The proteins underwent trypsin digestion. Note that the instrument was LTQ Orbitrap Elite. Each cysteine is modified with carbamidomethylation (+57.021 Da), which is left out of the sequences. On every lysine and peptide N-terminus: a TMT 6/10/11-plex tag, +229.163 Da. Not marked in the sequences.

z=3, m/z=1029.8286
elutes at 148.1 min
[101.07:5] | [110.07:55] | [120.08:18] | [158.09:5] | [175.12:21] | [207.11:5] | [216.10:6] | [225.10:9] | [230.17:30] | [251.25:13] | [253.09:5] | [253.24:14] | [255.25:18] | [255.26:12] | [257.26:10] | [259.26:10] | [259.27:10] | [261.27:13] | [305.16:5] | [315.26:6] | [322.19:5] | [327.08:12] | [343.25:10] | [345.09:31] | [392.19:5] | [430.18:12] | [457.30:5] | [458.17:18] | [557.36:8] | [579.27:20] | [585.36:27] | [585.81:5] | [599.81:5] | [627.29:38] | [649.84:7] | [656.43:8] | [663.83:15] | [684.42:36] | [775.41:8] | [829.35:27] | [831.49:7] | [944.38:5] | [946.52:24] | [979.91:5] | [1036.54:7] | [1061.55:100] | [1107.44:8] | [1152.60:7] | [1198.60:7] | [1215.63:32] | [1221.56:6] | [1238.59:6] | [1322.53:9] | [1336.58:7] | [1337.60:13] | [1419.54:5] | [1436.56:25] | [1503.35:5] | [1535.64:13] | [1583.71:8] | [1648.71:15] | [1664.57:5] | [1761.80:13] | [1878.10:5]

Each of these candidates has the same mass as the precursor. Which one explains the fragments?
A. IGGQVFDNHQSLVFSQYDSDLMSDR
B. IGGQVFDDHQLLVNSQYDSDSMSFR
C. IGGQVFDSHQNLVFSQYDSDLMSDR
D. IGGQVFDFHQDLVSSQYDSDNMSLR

B, that is, IGGQVFDDHQLLVNSQYDSDSMSFR. The number of matched b and y ions is 7 for A, 21 for B, 9 for C and 7 for D.

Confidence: 99%
Peak assignments:
- 101.07: immonium Q
- 110.07: immonium H
- 120.08: immonium F
- 158.09: y1-NH3
- 175.12: y1
- 216.10: internal SQ
- 225.10: internal DH-CO
- 230.17: cleaved tag
- 253.09: internal DH
- 305.16: y2-NH3
- 315.26: a1
- 322.19: y2
- 343.25: b1
- 392.19: y3-NH3
- 457.30: b3
- 557.36: a4
- 585.36: b4
- 599.81: b9(2+)
- 627.29: y5
- 656.43: a5
- 663.83: b10(2+)
- 684.42: b5
- 829.35: y7
- 831.49: b6
- 944.38: y8
- 946.52: b7
- 1061.55: b8
- 1107.44: y9
- 1198.60: b9
- 1322.53: y11
- 1419.54: y12-NH3
- 1436.56: y12
- 1535.64: y13
- 1648.71: y14
- 1761.80: y15